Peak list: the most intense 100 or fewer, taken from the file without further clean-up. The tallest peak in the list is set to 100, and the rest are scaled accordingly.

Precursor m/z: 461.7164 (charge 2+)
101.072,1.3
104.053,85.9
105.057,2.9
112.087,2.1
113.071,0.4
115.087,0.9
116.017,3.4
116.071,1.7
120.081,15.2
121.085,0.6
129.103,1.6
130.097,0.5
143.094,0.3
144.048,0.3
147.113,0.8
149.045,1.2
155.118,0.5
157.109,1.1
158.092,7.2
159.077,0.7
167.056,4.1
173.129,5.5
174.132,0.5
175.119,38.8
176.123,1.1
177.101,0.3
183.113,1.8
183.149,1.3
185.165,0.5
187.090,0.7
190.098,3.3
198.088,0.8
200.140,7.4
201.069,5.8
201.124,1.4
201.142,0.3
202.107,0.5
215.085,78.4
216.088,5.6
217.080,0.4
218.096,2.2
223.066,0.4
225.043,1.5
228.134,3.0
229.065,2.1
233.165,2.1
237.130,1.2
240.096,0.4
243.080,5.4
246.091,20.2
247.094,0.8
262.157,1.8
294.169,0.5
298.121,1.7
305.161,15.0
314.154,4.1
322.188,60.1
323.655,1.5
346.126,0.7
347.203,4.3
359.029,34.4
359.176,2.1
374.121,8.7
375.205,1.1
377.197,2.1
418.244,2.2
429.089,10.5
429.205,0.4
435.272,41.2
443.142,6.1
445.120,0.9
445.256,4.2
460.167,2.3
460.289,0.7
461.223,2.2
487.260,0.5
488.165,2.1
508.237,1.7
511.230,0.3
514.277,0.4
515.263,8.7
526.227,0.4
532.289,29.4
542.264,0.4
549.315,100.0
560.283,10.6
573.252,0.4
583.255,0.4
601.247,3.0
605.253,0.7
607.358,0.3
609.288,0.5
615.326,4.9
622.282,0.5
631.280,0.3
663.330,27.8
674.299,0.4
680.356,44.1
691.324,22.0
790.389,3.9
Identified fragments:
175.119	y1+
322.188	y2+
435.272	y3+
549.315	y4+
680.356	y5+
243.080	b2+
374.121	b3+
488.165	b4+
601.247	b5+
157.109	y1-H2O+
158.092	y1-NH3+
305.161	y2-NH3+
418.244	y3-NH3+
532.289	y4-NH3+
663.330	y5-NH3+
116.017	a1+
215.085	a2+
346.126	a3+
460.167	a4+
573.252	a5+
200.140	int. NI-CO
218.096	int. MN-CO
228.134	int. NI
246.091	int. MN
359.176	int. MNI
375.205	int. NIF
104.053	imm(M)
112.087	imm(R-NH3)
120.081	imm(F)
105.057	imm(M) 13C
121.085	imm(F) 13C
176.123	y1+ 13C
201.142	int. NI-CO 13C
216.088	a2+ 13C
247.094	int. MN 13C
Match: C[Pyro-carbamidomethyl]VMNIFR
Confidence: 75%
Neutral mass: 921.418 Da

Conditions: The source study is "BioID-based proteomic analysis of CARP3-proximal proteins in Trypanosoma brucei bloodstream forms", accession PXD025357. Source species: Trypanosoma brucei. Sample details: material: cells; time: bloodstream form. Peptides were produced with trypsin as the protease. Spectrometer: Q Exactive. Charge deconvolution was applied to those fragments whose charge was readable.